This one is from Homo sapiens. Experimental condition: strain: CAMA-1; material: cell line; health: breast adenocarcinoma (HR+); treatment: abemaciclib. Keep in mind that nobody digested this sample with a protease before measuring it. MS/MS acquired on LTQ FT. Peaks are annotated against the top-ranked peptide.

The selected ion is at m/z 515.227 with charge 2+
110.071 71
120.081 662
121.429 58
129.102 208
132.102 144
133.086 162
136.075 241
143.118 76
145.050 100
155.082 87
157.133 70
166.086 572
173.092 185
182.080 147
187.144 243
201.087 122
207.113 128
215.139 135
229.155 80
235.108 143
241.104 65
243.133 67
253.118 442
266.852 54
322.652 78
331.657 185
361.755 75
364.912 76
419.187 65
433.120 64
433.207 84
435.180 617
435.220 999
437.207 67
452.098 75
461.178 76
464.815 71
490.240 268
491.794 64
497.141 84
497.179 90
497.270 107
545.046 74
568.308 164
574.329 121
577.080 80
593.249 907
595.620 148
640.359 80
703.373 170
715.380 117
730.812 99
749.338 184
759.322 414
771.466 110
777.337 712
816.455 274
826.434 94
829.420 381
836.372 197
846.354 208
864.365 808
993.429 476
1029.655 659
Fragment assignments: {"imm. F": 120.081, "y1": 166.086, "y2-H2O": 235.108, "y2": 253.118, "y4-H2O": 419.187, "y4": 437.207, "b4": 490.240, "b5": 593.249, "a7": 749.338, "b7-H2O": 759.322, "b7": 777.337, "a8": 836.372, "b8-H2O": 846.354, "b8": 864.365}
Putative peptide: RAFDCPSSF (0.99)
Modifications: none
Formula: C45H64N12O14S
Monoisotopic mass: 1028.4386 Da
Intensity explained: 41%
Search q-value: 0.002
Order not shown by the fragments: R1-D4, P6-S7